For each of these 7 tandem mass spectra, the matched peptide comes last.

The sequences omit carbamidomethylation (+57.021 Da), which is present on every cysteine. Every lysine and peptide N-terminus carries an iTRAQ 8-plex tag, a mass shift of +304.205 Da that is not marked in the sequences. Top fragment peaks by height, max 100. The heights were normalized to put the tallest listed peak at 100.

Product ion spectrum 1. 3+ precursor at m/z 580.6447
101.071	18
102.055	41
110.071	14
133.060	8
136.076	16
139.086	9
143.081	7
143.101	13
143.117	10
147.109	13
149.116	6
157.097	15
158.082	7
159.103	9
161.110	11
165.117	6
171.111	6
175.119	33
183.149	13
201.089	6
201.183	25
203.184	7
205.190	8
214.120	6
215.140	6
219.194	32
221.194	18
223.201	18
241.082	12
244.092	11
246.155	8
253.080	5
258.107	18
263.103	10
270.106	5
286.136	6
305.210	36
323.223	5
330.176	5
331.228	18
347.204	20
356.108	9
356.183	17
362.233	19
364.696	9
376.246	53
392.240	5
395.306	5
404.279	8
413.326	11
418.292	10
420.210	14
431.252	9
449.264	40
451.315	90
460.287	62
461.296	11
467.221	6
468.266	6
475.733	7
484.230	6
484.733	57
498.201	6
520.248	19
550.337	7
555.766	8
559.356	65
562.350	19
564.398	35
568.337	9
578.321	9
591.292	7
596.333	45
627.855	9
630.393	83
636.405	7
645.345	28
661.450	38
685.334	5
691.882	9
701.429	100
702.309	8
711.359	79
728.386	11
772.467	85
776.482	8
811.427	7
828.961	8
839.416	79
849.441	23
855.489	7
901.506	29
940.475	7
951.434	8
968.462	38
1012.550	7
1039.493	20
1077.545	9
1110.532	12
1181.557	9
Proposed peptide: GSFDQEAAAVLTAR [99%]
Intensity explained: 54%
Source protein: Protein transport protein SEC23 (Sec23, B7FP49)
What each peak is:
101.071 → immonium Q
102.055 → immonium E
143.081 → AA internal
143.117 → AV-CO internal
171.111 → AV internal
175.119 → y1
214.120 → AAA internal
215.140 → LT internal
244.092 → DQ internal
246.155 → y2
258.107 → QE internal
263.103 → FD internal
305.210 → intact tag
330.176 → y3-NH3
347.204 → y3
362.233 → b1
431.252 → b2-H2O
449.264 → b2
460.287 → y4
559.356 → y5
568.337 → a3
578.321 → b3-H2O
596.333 → b3
630.393 → y6
701.429 → y7
711.359 → b4
772.467 → y8
811.427 → a5
839.416 → b5
901.506 → y9
951.434 → b6-NH3
968.462 → b6
1012.550 → y10-NH3
1039.493 → b7
1110.532 → b8
1181.557 → b9

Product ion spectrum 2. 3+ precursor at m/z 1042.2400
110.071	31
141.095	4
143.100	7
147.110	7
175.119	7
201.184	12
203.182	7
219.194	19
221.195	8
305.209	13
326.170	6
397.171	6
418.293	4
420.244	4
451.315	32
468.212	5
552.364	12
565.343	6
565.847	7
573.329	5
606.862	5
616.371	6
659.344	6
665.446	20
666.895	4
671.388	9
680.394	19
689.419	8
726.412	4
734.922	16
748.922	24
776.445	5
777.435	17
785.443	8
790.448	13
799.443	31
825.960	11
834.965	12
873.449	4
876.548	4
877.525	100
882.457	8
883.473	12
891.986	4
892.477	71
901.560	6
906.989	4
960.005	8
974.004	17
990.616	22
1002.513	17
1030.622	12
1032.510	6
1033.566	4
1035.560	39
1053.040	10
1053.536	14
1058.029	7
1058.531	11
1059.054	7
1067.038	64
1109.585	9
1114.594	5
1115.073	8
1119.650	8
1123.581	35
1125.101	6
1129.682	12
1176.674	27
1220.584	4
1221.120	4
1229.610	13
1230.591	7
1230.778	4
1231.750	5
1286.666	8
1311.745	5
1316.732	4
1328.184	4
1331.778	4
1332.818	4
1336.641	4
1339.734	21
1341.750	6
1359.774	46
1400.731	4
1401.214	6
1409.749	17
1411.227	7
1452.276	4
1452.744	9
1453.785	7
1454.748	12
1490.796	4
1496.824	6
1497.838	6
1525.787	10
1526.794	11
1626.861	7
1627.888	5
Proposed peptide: LRDIVEVTEHTADYGELPDLTK at M+2 [99%]
Intensity explained: 72%
Source protein: phosphoserine transaminase (PTTT1_LOCUS269, A0A8J9WZU8)
What each peak is:
110.071 → immonium H
305.209 → intact tag
326.170 → LPD internal
418.293 → b1
451.315 → y1
552.364 → y2
565.343 → b7++
565.847 → b7++ isotope
606.862 → b8-H2O++
665.446 → y3
671.388 → b9-H2O++
680.394 → b9++
689.419 → b3
748.922 → b10++
790.448 → b11-H2O++
799.443 → b11++
825.960 → b12-H2O++
834.965 → b12++
873.449 → y13-H2O++
877.525 → y5
882.457 → y13++
883.473 → b13-H2O++
892.477 → b13++
901.560 → b5
974.004 → b14++
990.616 → y6
1002.513 → b15++
1030.622 → b6
1035.560 → parent-H2O+++
1058.029 → b16-H2O++
1058.531 → b16-NH3++
1067.038 → b16++
1115.073 → b17-NH3++
1119.650 → y7
1123.581 → b17++
1129.682 → b7
1176.674 → y8
1221.120 → b19-NH3++
1229.610 → b19++
1328.184 → b21-NH3++
1331.778 → a9
1339.734 → y9
1341.750 → b9-H2O
1359.774 → b9
1454.748 → y10
1496.824 → b10
1497.838 → b10 isotope
1525.787 → y11
1526.794 → y11 isotope
1626.861 → y12

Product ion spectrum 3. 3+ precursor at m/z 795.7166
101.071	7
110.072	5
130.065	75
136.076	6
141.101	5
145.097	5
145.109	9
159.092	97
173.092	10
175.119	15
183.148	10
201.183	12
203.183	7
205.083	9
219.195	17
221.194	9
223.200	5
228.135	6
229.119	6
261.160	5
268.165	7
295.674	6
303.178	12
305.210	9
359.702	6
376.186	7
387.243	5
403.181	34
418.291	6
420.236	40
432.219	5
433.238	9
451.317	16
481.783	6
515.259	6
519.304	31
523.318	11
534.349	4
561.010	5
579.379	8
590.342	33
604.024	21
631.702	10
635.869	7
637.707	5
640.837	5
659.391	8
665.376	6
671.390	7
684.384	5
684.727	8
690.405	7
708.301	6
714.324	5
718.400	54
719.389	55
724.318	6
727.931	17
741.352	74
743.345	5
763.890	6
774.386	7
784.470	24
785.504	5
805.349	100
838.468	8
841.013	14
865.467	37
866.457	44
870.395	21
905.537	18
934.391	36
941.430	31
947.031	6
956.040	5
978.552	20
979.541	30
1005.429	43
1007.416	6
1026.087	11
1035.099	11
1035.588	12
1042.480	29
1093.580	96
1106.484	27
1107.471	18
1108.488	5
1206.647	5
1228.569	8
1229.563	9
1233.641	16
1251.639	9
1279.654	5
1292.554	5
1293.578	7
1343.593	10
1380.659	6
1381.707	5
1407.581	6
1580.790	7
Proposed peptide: DVAQFLN[+0.9840]WTAEPEM[+15.9949]EQR [98%]
Intensity explained: 56%
Source protein: Cytochrome c domain-containing protein (PTTT1_LOCUS52094, A0A8J9SJG0)
What each peak is:
101.071 → immonium Q
145.097 → TA-CO internal
159.092 → immonium W
173.092 → TA internal
175.119 → y1
229.119 → LN[+0.9840] internal
261.160 → FL internal
303.178 → y2
305.210 → intact tag
376.186 → FLN[+0.9840] internal
403.181 → y6++
420.236 → b1
432.219 → y3
515.259 → y4-CH4SO
519.304 → b2
590.342 → b3
690.405 → a4
708.301 → y5
718.400 → b4
741.352 → y6-CH4SO
774.386 → parent-CH4SO+++
805.349 → y6
865.467 → b5
870.395 → y7-CH4SO
934.391 → y7
941.430 → y8-CH4SO
978.552 → b6
1005.429 → y8
1042.480 → y9-CH4SO
1093.580 → b7
1106.484 → y9
1279.654 → b8
1292.554 → y10
1407.581 → y11
1580.790 → b11

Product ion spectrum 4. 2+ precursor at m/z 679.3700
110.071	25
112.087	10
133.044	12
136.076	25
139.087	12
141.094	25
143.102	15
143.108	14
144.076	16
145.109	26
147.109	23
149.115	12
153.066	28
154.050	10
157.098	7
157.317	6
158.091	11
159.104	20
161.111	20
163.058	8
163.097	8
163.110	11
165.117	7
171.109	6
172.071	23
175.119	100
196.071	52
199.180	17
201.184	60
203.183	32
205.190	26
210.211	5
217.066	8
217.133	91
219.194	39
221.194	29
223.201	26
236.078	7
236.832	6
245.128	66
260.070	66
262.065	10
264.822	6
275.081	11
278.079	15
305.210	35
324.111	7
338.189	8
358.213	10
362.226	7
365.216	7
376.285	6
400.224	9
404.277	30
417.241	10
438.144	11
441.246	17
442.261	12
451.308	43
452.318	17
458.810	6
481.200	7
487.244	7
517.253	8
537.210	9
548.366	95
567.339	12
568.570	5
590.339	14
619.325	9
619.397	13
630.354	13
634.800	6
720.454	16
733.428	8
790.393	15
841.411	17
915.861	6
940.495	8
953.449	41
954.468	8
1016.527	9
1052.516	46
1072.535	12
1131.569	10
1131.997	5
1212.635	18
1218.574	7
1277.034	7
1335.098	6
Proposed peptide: VYCNVLER at M+1 [99%]
Intensity explained: 21%
Source protein: SET domain-containing protein (PHATRDRAFT_bd1764, B7S4G9)
What each peak is:
112.087 → immonium R-NH3
133.044 → immonium C(cam)
136.076 → immonium Y
158.091 → y1-NH3
175.119 → y1
305.210 → intact tag
376.285 → a1
400.224 → y3-NH3
404.277 → b1
417.241 → y3
567.339 → b2
630.354 → y5
790.393 → y6
841.411 → b4
940.495 → b5
953.449 → y7

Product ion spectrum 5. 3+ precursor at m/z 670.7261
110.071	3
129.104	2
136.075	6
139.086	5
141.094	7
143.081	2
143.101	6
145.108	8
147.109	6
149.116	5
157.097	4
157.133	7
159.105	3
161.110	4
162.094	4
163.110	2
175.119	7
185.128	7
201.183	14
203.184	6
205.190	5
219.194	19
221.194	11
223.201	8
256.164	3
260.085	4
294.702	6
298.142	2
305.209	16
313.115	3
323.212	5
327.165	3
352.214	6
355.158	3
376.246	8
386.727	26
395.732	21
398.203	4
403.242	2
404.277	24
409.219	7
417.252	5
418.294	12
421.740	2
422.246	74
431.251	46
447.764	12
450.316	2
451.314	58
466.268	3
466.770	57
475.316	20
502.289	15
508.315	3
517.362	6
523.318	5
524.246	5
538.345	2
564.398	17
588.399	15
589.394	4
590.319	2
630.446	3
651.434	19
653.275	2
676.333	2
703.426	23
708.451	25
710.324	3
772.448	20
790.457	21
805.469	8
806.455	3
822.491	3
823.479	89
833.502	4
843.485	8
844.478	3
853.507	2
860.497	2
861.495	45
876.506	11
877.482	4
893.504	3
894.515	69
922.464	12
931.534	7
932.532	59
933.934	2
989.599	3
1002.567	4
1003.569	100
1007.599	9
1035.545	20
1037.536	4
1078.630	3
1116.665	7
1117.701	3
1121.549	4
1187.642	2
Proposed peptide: VAIDSAAALAN[+0.9840]GSLK [99%]
Intensity explained: 56%
Source protein: enoyl-CoA hydratase (PTTT1_LOCUS37933, A0A8J9SSE8)
What each peak is:
143.081 → AA internal
157.133 → AI-CO internal
185.128 → AI internal
256.164 → AAL internal
260.085 → N[+0.9840]GS internal
305.209 → intact tag
403.242 → y5-H2O++
404.277 → b1
447.764 → y6++
451.314 → y1
475.316 → b2
564.398 → y2
588.399 → b3
651.434 → y3
703.426 → b4
708.451 → y4
772.448 → b5-H2O
790.457 → b5
805.469 → y5-H2O
806.455 → y5-NH3
823.479 → y5
833.502 → a6
843.485 → b6-H2O
861.495 → b6
876.506 → y6-H2O
877.482 → y6-NH3
894.515 → y6
932.532 → b7
1003.569 → b8
1007.599 → y7
1078.630 → y8

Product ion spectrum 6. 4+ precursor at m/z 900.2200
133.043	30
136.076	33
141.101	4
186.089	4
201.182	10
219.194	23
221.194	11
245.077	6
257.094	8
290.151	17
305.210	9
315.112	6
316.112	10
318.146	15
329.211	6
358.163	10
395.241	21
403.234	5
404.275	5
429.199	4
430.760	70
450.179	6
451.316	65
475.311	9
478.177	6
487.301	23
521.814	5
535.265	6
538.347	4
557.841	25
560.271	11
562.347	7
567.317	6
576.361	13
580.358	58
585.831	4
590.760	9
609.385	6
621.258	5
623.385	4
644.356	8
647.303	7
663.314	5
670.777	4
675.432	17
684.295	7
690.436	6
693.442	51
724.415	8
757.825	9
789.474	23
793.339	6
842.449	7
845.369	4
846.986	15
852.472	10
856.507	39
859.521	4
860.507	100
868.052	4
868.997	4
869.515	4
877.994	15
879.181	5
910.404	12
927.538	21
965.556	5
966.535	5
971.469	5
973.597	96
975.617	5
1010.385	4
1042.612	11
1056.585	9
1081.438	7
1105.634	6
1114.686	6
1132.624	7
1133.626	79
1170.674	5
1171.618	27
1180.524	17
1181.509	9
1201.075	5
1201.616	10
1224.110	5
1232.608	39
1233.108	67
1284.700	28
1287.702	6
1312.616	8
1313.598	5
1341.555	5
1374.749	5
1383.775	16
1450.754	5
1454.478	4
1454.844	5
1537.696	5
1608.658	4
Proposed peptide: GITVNAICPGYIESDM[+15.9949]TAVLDEAYLEK at M+1 [98%]
Intensity explained: 62%
Source protein: 3-oxoacyl-[acyl-carrier-protein] reductase (FABG, B7G1R8)
What each peak is:
133.043 → immonium C(cam)
136.076 → immonium Y
245.077 → DE internal
305.210 → intact tag
315.112 → CPG internal
316.112 → DEA internal
318.146 → PGY internal
429.199 → LDEA internal
451.316 → y1
475.311 → b2
478.177 → CPGY internal
560.271 → PGYIE internal
562.347 → y2-H2O
576.361 → b3
580.358 → y2
647.303 → PGYIES internal
675.432 → b4
693.442 → y3
789.474 → b5
856.507 → y4
860.507 → b6
927.538 → y5
973.597 → b7
1056.585 → y6
1105.634 → a8
1133.626 → b8
1171.618 → y7
1224.110 → y19-NH3++
1232.608 → y19++
1233.108 → y19++ isotope
1284.700 → y8
1287.702 → b10
1312.616 → y20++
1383.775 → y9
1450.754 → b11

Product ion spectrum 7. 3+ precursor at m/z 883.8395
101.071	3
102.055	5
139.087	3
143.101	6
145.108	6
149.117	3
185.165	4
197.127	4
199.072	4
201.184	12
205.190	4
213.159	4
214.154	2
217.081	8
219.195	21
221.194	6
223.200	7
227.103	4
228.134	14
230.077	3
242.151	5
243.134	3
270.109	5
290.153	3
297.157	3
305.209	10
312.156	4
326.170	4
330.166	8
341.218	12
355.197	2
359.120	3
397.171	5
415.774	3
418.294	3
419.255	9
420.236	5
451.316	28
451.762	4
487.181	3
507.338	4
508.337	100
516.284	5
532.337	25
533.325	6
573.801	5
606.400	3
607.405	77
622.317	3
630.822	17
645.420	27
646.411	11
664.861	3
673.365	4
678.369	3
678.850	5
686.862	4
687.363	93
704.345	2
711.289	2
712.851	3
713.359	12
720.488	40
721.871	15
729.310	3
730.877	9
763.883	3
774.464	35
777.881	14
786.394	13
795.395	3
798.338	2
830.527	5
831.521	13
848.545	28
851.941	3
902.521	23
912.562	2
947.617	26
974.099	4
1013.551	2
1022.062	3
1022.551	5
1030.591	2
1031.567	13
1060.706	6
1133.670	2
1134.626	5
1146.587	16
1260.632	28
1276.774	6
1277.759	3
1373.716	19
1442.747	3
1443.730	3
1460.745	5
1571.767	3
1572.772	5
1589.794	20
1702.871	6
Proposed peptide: NILQ[+0.9840]QEDNLSEIVQLVGK [95%]
Intensity explained: 62%
Source protein: H(+)-transporting two-sector ATPase (PTTT1_LOCUS9686, A0A8J9X105)
What each peak is:
101.071 → immonium Q
102.055 → immonium E
185.165 → IV-CO internal
199.072 → SE-H2O internal
213.159 → IV internal
214.154 → QL-CO internal
217.081 → SE internal
228.134 → NL internal
230.077 → DN internal
242.151 → QL internal
243.134 → LQ[+0.9840] internal
305.209 → intact tag
312.156 → LSE-H2O internal
330.166 → LSE internal
341.218 → IVQ internal
359.120 → EDN internal
419.255 → b1
451.316 → y1
508.337 → y2
532.337 → b2
607.405 → y3
645.420 → b3
720.488 → y4
774.464 → b4
831.521 → y5-NH3
848.545 → y5
902.521 → b5
947.617 → y6
1013.551 → b6-H2O
1031.567 → b6
1060.706 → y7
1146.587 → b7
1260.632 → b8
1276.774 → y9
1373.716 → b9
1442.747 → b10-H2O
1443.730 → b10-NH3
1460.745 → b10
1571.767 → b11-H2O
1572.772 → b11-NH3
1589.794 → b11
1702.871 → b12

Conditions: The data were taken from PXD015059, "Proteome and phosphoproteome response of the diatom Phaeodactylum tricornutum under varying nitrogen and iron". Taxonomy: Phaeodactylum tricornutum. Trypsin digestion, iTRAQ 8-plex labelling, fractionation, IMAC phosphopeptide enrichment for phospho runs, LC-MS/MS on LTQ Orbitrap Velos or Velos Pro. The proteins underwent trypsin digestion. Instrument = LTQ Orbitrap Velos.